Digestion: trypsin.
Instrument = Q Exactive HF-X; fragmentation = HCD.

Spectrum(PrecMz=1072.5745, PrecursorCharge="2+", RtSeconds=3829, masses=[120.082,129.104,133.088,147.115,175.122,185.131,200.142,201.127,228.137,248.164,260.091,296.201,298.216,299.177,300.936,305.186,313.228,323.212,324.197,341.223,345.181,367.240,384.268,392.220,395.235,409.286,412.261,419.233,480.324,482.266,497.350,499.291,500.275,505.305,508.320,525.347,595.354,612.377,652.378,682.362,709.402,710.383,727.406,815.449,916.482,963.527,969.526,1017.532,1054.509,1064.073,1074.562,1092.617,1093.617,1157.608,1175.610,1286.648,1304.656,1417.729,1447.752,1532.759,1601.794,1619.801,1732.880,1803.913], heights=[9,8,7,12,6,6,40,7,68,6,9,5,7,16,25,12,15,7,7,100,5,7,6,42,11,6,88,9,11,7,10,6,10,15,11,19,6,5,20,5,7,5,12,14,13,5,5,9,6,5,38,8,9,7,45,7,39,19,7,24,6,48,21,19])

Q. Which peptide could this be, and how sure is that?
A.
1. NLLALSDLETGTTYFISGTK, 99%

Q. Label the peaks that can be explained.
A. 147.115 = y1; 248.164 = y2; 305.186 = y3; 392.220 = y4; 505.305 = y5; 652.378 = y6; 815.449 = y7; 916.482 = y8; 1017.532 = y9; 1074.562 = y10; 1175.610 = y11; 1304.656 = y12; 1417.729 = y13; 1532.759 = y14; 1619.801 = y15; 1732.880 = y16; 1803.913 = y17; 228.137 = b2; 341.223 = b3; 412.261 = b4; 525.347 = b5; 612.377 = b6; 727.406 = b7; 969.526 = b9; 129.104 = y1-H2O; 1157.608 = y11-H2O; 1286.648 = y12-H2O; 1601.794 = y15-H2O; 323.212 = b3-H2O; 324.197 = b3-NH3; 395.235 = b4-NH3; 508.320 = b5-NH3; 595.354 = b6-NH3; 709.402 = b7-H2O; 710.383 = b7-NH3; 200.142 = a2; 313.228 = a3; 384.268 = a4; 497.350 = a5; 185.131 = int. LA; 201.127 = int. LS; 298.216 = int. LLA; 120.082 = imm F

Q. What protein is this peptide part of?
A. Magnesium transporter CorA family protein (RAK27_12255, A0AAW9K849, Carnobacterium maltaromaticum), residues 158 to 177.

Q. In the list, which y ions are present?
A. y1, y2, y3, y4, y5, y6, y7, y8, y9, y10, y11, y12, y13, y14, y15, y16 and y17.

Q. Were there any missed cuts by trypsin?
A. There are none.

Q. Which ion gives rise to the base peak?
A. The signal at m/z 341.223 is annotated b3: the first 3 residues (NLL), charge 1+.